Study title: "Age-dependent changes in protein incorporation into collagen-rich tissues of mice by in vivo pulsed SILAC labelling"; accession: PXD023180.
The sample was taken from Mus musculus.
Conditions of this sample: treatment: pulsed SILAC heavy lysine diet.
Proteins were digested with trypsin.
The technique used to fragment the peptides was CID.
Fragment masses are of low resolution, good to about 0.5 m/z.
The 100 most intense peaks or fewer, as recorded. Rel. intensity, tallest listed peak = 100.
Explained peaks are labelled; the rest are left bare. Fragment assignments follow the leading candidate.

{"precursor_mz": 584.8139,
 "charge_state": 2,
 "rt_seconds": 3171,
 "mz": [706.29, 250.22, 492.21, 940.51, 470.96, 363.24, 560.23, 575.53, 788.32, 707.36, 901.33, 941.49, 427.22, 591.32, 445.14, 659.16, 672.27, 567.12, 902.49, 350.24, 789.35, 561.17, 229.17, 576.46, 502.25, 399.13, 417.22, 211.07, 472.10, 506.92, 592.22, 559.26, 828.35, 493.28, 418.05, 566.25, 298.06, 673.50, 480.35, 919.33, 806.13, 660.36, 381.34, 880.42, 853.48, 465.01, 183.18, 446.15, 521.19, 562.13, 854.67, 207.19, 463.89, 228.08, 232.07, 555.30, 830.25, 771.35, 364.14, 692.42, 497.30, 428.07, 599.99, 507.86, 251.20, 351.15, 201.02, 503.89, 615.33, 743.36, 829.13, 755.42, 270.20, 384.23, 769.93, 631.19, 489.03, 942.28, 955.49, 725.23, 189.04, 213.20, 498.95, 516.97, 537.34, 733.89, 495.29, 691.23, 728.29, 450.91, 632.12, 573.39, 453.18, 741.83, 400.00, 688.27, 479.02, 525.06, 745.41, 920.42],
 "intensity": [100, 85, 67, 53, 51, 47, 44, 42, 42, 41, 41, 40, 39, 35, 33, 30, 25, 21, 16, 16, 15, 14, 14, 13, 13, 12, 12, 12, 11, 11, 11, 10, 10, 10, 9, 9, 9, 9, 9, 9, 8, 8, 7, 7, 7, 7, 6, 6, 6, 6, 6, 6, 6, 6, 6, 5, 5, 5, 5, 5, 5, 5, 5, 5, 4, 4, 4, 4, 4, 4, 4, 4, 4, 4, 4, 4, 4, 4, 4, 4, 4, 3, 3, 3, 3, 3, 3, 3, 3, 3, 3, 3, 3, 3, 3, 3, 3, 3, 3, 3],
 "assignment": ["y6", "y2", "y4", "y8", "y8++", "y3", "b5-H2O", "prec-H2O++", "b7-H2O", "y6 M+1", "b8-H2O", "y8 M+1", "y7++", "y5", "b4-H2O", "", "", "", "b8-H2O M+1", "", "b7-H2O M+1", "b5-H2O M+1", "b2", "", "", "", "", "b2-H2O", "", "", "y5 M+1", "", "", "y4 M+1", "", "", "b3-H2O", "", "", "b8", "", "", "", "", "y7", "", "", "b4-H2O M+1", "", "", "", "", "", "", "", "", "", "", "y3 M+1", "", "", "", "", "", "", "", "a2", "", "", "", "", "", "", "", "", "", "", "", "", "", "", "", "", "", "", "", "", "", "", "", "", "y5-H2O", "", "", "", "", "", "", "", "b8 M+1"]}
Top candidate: EVSFDVELPK[+6.0201] (confidence 0.99)
Modified residues: a heavy SILAC label on K10
Molecular formula: C47[13C]6H83N11O18
Precursor mass error: +1.2 ppm
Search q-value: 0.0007
From protein: Inter-alpha-trypsin inhibitor heavy chain H3 (Itih3, Q61704)
Residues: 76-85
Residues the ladder does not order: E1-V2, P9-K10